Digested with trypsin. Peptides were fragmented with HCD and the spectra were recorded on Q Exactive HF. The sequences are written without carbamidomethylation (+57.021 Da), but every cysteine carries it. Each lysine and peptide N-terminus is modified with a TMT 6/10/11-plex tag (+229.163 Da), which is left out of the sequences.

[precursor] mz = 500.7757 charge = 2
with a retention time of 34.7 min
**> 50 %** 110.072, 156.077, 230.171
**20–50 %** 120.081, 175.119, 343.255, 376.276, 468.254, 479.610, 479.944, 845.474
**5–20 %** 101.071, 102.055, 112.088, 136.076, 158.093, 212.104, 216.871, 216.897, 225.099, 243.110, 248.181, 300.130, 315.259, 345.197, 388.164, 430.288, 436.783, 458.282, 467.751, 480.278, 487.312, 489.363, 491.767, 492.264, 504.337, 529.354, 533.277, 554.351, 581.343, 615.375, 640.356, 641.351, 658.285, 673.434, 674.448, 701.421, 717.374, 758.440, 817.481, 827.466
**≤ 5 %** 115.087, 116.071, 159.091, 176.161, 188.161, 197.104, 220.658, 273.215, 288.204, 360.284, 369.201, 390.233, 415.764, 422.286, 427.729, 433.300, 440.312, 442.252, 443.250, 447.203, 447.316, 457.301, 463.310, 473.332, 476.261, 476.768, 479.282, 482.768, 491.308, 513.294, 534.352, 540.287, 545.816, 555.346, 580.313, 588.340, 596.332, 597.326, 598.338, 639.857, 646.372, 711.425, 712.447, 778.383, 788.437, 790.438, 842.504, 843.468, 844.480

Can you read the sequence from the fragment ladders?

The precursor sits at m/z 500.7757 with charge 2+, so the neutral mass is 999.537 Da.

The y-ion series, read from the C-terminus, with a start of 19.018 (water plus a proton):
y1 156.077: +137.059 = H
y2 243.110: +87.033 = S
y3 300.130: +57.020 = G
y4 447.203: +147.073 = F
Spacing between the final y ion and MH+: 553.34 = a gap of unknown composition

b-ion ladder, read starting at the N-terminus, from a single proton (1.007):
b1 343.255: +342.248 = L/I with the terminal +229.16
b2 440.312: +97.057 = P
b3 554.351: +114.039 = N
b4 701.421: +147.070 = F
b5 758.440: +57.019 = G
b6 845.474: +87.034 = S
Whole peptide (MH+, less water) minus the last b ion: 137.06 = H

Record: peptide LPNFGSH, matched; mass 999.534 Da, calculated. Telling L from I takes more than these masses.

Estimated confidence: almost certain
Matched peaks: 110.072 immonium H, 120.081 immonium F, 156.077 y1, 212.104 PN internal, 225.099 y2-18, 230.171 cleaved tag, 243.110 y2, 300.130 y3, 315.259 a1, 343.255 b1, 440.312 b2, 447.203 y4, 491.767 parent-18^2, 492.264 parent-17^2, 554.351 b3, 701.421 b4, 758.440 b5, 817.481 a6, 827.466 b6-18, 845.474 b6